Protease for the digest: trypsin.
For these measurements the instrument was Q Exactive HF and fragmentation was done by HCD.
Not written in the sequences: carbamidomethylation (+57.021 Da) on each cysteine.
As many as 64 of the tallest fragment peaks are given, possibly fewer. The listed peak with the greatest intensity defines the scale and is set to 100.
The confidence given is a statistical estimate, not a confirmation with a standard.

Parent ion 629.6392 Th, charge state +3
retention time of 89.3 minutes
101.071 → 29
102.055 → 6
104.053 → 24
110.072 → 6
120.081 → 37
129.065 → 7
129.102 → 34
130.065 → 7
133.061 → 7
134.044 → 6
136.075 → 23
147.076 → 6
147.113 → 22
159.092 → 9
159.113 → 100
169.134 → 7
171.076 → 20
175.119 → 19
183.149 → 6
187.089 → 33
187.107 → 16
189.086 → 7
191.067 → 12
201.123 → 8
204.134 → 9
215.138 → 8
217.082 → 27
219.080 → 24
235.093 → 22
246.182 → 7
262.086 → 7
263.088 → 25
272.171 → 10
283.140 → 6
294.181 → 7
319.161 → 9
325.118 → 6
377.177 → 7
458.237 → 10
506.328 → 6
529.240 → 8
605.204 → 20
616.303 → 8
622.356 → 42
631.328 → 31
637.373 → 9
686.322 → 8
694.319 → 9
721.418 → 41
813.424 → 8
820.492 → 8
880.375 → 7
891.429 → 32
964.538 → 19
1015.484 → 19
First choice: MMTSDTQQGSVVGTFAVK 90%
Elemental formula: C79H131N21O28S2
Intensity explained: 45%
Observed mass: 1885.896 Da
Stretches of unproven order: T3-Q8, G9-S10, G13-F15
Matched peaks:
  159.11 y3++
  622.36 y6
  721.42 y7
  120.08 imm. F
  129.10 y1-H2O
  101.07 imm. Q
  263.09 b2
  104.05 imm. M
  235.09 a2
  147.11 y1
  964.54 y10
  820.49 y8
  246.18 y2